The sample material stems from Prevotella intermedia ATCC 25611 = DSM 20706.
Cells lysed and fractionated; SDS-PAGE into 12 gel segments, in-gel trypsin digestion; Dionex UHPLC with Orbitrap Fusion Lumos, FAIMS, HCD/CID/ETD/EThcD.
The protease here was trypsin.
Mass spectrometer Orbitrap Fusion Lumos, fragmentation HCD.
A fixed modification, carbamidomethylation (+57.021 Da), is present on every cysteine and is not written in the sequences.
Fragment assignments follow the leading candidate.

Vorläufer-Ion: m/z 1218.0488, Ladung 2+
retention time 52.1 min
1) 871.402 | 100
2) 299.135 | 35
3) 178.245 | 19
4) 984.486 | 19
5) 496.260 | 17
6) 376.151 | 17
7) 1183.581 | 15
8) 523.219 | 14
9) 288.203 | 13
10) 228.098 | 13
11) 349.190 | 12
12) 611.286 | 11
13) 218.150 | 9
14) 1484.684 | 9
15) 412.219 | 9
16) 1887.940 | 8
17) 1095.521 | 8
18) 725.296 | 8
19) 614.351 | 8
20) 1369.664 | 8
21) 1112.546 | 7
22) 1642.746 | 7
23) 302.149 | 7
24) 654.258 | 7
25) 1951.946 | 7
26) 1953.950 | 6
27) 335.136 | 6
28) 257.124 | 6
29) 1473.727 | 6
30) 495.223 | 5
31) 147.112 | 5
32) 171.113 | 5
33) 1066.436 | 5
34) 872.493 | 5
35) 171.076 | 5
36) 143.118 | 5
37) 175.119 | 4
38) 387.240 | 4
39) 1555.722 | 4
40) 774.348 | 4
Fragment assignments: 147.112 is y1 +K | 218.150 is y2 +A | 349.190 is y3 +M | 496.260 is y4 +F | 611.286 is y5 +D | 774.348 is y6 +Y | 871.402 is y7 +P | 984.486 is y8 +L | 1112.546 is y9 +Q | 1183.581 is y10 +A | 1369.664 is y11 +W | 1484.684 is y12 +D | 1555.722 is y13 +A | 1642.746 is y14 +S | 171.113 is b2 +AV | 1066.436 is b11 | 1095.521 is y9-NH3 | 143.118 is a2 | 376.151 is internal PYD | 523.219 is internal PYDF | 654.258 is internal PYDFM | 725.296 is internal PYDFMA
Ranked matches: {"AVTSTDAM[Oxidation]SADWAQLPYDFMAK": "99%"}
Molecular formula: C107H159N25O36S2
Calculated monoisotopic mass: 2434.0821 Da
Mass error: +0.4 ppm
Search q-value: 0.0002
Source protein: GMP synthase [glutamine-hydrolyzing] (guaA, A0A2D3LLC2)
Measured neutral mass: 2434.083 Da
Residues the ladder does not order: A1-V2, T3-M8